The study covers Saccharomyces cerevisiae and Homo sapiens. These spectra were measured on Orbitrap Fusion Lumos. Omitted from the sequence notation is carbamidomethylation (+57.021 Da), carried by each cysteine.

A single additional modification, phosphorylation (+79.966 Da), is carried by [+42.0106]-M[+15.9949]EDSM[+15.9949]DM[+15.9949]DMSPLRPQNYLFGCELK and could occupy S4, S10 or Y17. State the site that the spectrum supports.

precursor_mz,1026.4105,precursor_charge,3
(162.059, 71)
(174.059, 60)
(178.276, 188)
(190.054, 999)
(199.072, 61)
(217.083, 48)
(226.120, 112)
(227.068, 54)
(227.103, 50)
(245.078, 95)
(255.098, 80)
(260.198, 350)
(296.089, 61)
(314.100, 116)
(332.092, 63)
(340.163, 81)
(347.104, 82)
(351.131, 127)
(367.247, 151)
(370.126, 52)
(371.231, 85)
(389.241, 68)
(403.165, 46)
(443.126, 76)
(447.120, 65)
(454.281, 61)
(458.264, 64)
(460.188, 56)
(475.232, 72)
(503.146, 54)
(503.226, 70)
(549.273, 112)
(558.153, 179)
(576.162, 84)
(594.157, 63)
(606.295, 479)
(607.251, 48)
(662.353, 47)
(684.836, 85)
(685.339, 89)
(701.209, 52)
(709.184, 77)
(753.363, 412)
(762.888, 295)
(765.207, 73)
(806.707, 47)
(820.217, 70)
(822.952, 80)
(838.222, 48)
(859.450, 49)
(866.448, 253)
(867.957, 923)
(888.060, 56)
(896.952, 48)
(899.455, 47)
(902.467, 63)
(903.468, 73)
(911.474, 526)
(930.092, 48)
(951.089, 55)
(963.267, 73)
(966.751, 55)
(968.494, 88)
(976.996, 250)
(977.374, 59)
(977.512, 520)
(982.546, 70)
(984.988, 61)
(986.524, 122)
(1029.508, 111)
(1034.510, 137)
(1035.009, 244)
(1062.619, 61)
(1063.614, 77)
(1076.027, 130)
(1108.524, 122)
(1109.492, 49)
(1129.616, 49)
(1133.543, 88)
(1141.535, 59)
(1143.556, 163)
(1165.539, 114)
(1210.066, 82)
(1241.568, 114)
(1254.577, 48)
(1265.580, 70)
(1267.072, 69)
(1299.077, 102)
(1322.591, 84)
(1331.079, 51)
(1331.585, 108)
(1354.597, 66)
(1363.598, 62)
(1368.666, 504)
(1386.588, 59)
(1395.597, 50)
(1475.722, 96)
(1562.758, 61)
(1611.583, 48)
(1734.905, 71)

y15 2+ at 911.474, y16 2+ at 976.996 and y17 2+ at 1034.510 can be explained by S4 but not by S10. y14 2+ at 867.957, y15 2+ at 911.474 and y11 at 1368.666 can be matched with the modification on S4, but not with it on Y17. [+42.0106]-M[+15.9949]EDS[+79.9663]M[+15.9949]DM[+15.9949]DMSPLRPQNYLFGCELK, modified at S4.

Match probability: 0.95
Peak annotations: {"162.059": "a1", "190.054": "b1", "217.083": "int ED-CO", "226.120": "int PQ", "227.068": "int ED-H2O", "245.078": "int ED", "255.098": "b2-CH4SO", "260.198": "y2", "340.163": "int PQN", "347.104": "int GCE", "367.247": "int PLR", "370.126": "b3-CH4SO", "371.231": "y3-H2O", "389.241": "y3", "403.165": "int CEL", "454.281": "int SPLR", "460.188": "int GCEL", "503.146": "b4-H3PO4", "503.226": "int PQNY", "549.273": "y4", "606.295": "y5", "684.836": "y11 2+", "685.339": "y11 2+ M+1", "753.363": "y6", "762.888": "y12 2+", "765.207": "b6-H3PO4", "859.450": "y14-NH3 2+", "866.448": "y7", "867.957": "y14 2+", "902.467": "y15-H2O 2+", "911.474": "y15 2+", "976.996": "y16 2+", "977.512": "y16 2+ M+1", "1029.508": "y8", "1034.510": "y17 2+", "1035.009": "y17 2+ M+1", "1133.543": "y19-CH4SO 2+", "1143.556": "y9", "1165.539": "y19 2+", "1254.577": "y10-NH3", "1331.079": "y22-H3PO4 2+", "1331.585": "y22-H3PO4 2+ M+1", "1368.666": "y11", "1395.597": "y23-H3PO4 2+", "1611.583": "b13-H3PO4", "1734.905": "y14"}